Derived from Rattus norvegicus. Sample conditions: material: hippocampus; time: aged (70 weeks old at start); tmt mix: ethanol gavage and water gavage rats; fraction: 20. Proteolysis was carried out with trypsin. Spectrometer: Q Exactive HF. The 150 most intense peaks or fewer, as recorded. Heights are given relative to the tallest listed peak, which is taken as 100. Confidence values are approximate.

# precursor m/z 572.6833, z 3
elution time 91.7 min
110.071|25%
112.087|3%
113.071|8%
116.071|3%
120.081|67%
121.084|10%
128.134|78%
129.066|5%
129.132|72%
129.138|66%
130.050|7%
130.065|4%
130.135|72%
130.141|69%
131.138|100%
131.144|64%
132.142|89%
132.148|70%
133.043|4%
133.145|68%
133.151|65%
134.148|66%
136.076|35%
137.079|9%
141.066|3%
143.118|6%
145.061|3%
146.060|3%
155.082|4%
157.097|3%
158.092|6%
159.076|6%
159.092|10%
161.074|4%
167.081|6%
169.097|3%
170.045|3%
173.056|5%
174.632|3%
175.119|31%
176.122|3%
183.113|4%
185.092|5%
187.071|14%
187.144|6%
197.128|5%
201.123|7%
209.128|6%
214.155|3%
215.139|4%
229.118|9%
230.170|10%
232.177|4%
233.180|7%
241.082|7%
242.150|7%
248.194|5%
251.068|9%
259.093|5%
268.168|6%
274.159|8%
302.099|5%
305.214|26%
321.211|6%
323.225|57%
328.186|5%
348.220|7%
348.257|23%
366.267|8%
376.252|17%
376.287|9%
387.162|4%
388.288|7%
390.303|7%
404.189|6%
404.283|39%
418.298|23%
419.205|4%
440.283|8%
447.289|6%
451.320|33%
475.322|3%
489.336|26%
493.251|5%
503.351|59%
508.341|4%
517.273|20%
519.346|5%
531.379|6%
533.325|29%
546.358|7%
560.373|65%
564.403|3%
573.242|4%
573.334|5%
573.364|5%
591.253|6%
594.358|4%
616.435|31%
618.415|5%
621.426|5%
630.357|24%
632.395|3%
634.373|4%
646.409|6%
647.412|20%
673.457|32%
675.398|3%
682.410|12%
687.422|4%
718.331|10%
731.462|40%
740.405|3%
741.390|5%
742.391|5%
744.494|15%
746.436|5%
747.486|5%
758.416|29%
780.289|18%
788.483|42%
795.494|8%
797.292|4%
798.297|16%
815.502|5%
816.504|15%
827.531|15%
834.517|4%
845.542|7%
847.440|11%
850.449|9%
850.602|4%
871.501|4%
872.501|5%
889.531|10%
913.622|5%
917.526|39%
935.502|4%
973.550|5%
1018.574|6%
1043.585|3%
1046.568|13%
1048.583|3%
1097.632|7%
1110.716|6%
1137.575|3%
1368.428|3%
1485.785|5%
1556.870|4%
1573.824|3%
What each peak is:
m/z 112.087: R-NH3 immonium
m/z 128.134: reporter ion
m/z 129.132: reporter ion
m/z 129.138: reporter ion
m/z 130.135: reporter ion
m/z 130.141: reporter ion
m/z 131.138: reporter ion
m/z 131.144: reporter ion
m/z 132.142: reporter ion
m/z 132.148: reporter ion
m/z 133.145: reporter ion
m/z 133.151: reporter ion
m/z 134.148: reporter ion
m/z 158.092: y1-NH3
m/z 175.119: y1
m/z 176.122: y1 isotope
m/z 305.214: whole tag
m/z 348.257: a1
m/z 376.252: b1
m/z 387.162: y3-NH3
m/z 404.189: y3
m/z 489.336: b2
m/z 517.273: y4
m/z 560.373: b3
m/z 630.357: y5
m/z 673.457: b4
m/z 740.405: y6-H2O
m/z 741.390: y6-NH3
m/z 744.494: b5
m/z 758.416: y6
m/z 827.531: b6-H2O
m/z 845.542: b6
m/z 871.501: y7
m/z 1043.585: y9
Peptide call: [TMTpro]-AIALATLQIINDR
Confidence: firm
Also possible: none
Modified residues: a TMTpro tag on the N-terminus | Monoisotopic mass: 1715.0266 Da | Precursor error: +0.9 ppm | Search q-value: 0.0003